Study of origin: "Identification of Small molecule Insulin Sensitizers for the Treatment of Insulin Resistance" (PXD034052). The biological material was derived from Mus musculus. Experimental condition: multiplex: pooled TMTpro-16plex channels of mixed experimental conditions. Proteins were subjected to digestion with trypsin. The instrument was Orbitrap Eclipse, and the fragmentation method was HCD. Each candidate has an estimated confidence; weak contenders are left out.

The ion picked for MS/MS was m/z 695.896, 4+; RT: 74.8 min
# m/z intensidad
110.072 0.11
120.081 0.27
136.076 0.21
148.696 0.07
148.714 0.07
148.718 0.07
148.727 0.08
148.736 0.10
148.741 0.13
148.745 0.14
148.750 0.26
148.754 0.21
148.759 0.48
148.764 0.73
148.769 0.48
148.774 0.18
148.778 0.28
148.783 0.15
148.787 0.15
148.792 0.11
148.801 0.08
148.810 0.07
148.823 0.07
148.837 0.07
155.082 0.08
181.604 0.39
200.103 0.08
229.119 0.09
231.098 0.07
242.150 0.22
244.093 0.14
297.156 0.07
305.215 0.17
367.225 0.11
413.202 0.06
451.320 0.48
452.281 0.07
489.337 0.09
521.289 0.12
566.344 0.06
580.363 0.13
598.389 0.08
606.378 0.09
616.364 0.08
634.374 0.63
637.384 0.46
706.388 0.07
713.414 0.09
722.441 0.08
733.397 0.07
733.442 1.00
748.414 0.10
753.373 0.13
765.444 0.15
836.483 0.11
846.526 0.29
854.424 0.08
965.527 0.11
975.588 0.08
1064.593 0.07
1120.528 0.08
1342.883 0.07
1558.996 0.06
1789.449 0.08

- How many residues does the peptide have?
  20 residues long.

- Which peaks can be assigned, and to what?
  733.442 [b4]; 634.374 [b3]; 451.320 [y1]; 637.384 [y3]; 846.526 [b5]; 305.215 [intact tag]; 765.444 [y4]; 580.363 [y2]; 521.289 [b2]; 836.483 [y5]; 965.527 [y6]; 748.414 [y4-NH3]; 606.378 [a3]; 616.364 [b3-H2O]; 1064.593 [y7]

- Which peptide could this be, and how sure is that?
  (tmtpro)-ESLVLQVSVLTDQVEAQGEK(tmtpro)
Conf.: near certain

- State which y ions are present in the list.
  y1, y2, y3, y4, y5, y6 and y7.

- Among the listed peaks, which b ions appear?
  b2, b3, b4 and b5.

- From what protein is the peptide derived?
  Liprin-beta-1 (Ppfibp1, Q8C8U0), residues 114 to 133.

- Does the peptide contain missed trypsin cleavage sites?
  The peptide contains none.